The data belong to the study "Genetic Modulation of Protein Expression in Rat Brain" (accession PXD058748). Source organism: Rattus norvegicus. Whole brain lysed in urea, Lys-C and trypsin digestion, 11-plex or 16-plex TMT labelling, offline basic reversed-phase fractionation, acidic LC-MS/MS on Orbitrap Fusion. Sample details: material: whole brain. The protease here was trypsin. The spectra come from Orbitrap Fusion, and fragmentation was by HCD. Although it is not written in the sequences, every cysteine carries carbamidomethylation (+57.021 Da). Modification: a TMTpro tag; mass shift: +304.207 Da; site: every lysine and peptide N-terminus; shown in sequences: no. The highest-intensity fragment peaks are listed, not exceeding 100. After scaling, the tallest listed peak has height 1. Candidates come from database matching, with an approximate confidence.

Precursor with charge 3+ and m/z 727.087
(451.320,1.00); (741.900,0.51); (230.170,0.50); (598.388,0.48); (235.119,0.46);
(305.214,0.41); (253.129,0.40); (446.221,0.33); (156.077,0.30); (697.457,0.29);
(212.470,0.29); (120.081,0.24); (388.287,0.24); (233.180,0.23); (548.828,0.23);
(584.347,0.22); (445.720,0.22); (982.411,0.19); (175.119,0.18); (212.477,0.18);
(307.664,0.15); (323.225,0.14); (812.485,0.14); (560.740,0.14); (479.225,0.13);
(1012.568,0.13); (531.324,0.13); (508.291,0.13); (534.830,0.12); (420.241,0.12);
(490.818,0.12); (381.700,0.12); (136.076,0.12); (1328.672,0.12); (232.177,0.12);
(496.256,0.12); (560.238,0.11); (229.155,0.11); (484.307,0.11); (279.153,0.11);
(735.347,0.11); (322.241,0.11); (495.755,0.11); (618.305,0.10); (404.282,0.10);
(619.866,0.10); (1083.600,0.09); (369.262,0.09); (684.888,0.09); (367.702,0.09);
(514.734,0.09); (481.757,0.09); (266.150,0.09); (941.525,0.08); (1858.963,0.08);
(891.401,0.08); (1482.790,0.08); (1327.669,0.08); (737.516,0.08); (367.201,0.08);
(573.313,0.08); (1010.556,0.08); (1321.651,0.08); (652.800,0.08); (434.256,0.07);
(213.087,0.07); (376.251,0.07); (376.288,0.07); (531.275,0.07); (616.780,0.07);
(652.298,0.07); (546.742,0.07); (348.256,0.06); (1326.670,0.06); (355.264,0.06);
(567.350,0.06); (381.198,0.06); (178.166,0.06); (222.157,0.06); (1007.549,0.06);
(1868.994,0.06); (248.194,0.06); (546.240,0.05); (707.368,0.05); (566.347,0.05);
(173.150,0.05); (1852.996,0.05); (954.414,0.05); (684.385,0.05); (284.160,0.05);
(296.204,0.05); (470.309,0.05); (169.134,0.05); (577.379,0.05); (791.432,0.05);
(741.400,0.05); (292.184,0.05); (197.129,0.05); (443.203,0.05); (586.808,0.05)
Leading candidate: KTEEAAEDVFK (99%)
Calculated mass: 2178.2354 Da | Share of listed intensity explained: 32% | Neutral mass: 2178.239 Da | Order not fixed by the main ion series: T2-E3
Peak assignments:
m/z 451.320: y1
m/z 741.900: b8^2
m/z 598.388: y2
m/z 305.214: tag ion
m/z 697.457: y3
m/z 120.081: imm. F
m/z 548.828: b4^2
m/z 584.347: b5^2
m/z 812.485: y4
m/z 1012.568: y6
m/z 484.307: b3^2
m/z 619.866: b6^2
m/z 1083.600: y7
m/z 369.262: b1^2
m/z 941.525: y5
m/z 1482.790: b8
m/z 737.516: b1
m/z 684.385: b7^2
m/z 791.432: b9^2